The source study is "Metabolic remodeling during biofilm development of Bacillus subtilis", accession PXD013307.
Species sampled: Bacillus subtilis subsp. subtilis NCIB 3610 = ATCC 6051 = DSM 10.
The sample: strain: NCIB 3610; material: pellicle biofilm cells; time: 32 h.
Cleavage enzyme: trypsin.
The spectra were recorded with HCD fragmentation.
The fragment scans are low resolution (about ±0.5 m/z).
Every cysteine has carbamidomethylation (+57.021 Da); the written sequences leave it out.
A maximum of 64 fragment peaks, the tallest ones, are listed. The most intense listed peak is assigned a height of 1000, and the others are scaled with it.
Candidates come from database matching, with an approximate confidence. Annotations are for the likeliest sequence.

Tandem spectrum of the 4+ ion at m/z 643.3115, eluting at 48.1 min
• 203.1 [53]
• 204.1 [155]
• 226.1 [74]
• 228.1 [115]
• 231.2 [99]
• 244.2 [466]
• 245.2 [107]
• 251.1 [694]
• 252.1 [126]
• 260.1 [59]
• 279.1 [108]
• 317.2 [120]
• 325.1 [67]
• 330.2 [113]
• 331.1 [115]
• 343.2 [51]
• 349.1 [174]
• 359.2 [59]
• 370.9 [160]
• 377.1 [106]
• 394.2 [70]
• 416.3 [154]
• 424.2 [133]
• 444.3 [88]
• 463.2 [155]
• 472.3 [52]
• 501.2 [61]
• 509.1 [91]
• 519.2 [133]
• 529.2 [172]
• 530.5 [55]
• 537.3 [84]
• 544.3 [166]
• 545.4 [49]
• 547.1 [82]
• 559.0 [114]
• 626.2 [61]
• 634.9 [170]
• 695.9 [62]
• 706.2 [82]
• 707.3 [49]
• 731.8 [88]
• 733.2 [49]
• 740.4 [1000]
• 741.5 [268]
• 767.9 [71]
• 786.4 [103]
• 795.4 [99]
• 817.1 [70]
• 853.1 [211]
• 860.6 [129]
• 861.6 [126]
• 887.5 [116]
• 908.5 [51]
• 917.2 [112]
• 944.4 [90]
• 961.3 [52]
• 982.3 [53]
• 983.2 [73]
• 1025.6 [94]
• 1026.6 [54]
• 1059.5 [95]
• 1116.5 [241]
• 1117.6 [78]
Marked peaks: a2 251.1 | y2 244.2 | b2 279.1 | b4 509.1 | y6 706.2 | y2-H2O 226.1 | y14^2 817.1 | b3 394.2 | y3 359.2 | y17^2 982.3 | y4 472.3 | y6 isotope 707.3
Candidate: DYDDVMQAVDEAIKRDPHIDPK
Confidence: 0.90
Runners-up: n/a
Modifications: none; Elemental formula: C110H172N30O39S; Calculated mass: 2569.2119 Da; Error: +2.0 ppm; Intensity explained: 22%; Neutral mass: 2569.217 Da; Residues the ladder does not order: D1-Y2, M6-A8, V9-D16, P17-H18, P21-K22